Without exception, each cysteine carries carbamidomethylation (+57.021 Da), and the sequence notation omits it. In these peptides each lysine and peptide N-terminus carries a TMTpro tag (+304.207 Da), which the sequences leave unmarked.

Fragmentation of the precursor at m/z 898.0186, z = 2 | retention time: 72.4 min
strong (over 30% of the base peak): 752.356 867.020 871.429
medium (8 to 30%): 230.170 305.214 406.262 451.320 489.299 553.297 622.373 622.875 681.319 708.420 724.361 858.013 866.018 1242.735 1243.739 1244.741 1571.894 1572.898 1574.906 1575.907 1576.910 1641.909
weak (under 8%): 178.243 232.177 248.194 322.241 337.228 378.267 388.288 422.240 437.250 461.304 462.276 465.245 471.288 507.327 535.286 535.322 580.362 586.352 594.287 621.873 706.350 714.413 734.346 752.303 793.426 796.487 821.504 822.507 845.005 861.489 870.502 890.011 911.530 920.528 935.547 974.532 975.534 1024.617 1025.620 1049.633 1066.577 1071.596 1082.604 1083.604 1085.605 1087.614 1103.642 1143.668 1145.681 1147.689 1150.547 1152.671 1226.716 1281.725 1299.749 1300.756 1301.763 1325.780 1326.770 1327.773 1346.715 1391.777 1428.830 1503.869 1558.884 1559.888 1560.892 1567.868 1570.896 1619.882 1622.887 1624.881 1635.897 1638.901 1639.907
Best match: TM[Oxidation]PPINLQEK, 99%
Chemical formula: C67[13C]14H137N15[15N]4O23S
Precursor mass error: +1.1 ppm
Explained intensity: 22%
Bond coverage: 8 of 9
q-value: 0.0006
Protein match: Enhancer of mRNA-decapping protein 4 (EDC4, Q6P2E9)
Precursor neutral mass: 1794.023 Da
Peak assignments:
305.214: cleaved tag
378.267: a1+
406.262: b1+
451.320: y1+
489.299: b2-CH4SO+
535.286: b2-H2O+
553.297: b2+
580.362: y2+
586.352: b3-CH4SO+
621.873: y8++
708.420: y3+
796.487: b5-CH4SO+
821.504: y4+
866.018: p-CH4SO++
935.547: y5+
974.532: b6+
975.534: b6+ isotope
1087.614: b7+
1145.681: y7+
1242.735: y8+
1325.780: y9-CH4SO+

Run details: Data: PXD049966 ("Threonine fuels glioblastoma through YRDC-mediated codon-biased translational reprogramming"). This sample is of Homo sapiens origin. Cell pellets lysed in NP-40 buffer with protease and phosphatase inhibitors; 50 µg protein trypsin-digested, TMTpro labelled, fractionated, and analysed on an Orbitrap Fusion Lumos with MS2 acquisition. Sample details: strain: GSC456; material: glioblastoma stem cells; health: glioblastoma; fraction: 04. The proteins were cleaved with trypsin. Recorded with HCD fragmentation (instrument: Orbitrap Fusion Lumos).